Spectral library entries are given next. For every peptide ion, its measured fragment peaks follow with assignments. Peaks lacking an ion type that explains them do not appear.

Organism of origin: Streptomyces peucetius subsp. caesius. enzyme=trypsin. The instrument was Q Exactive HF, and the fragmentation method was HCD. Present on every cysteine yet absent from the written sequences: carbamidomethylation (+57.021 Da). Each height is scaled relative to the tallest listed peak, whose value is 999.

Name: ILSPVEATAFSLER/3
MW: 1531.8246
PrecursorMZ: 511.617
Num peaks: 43
120.081 959 immonium F
145.097 150 internal AT-CO
155.082 284 internal AT-H2O
157.097 174 internal SP-CO
158.092 71 y1-NH3+
169.134 472 internal PV-CO
173.092 73 internal AT
173.128 120 internal LS-CO
175.119 516 y1+
185.092 216 internal SP
197.129 311 internal PV
199.181 632 a2+
201.123 168 internal LS
207.113 62 internal FS-CO
215.140 111 internal LE-CO
227.176 340 b2+
229.119 54 internal VE
235.108 98 internal FS
243.134 111 internal LE
266.150 113 internal SPV-H2O
284.160 116 internal SPV
287.134 96 y2-NH3+
304.161 122 y2+
314.207 85 b3+
326.172 356 y5++
393.249 75 b4-H2O+
400.218 46 y3-NH3+
413.204 128 internal SPVE
417.247 233 y3+
486.268 44 y4-H2O+
487.255 44 y4-NH3+
504.279 889 y4+
633.336 52 y5-H2O+
639.374 105 b6+
651.347 999 y5+
722.383 539 y6+
823.430 259 y7+
876.459 125 y8-H2O+
894.467 171 y8+
1005.503 199 y9-H2O+
1023.507 173 y9+
1104.562 64 y10-H2O+
1122.578 59 y10+
How sure: 0.99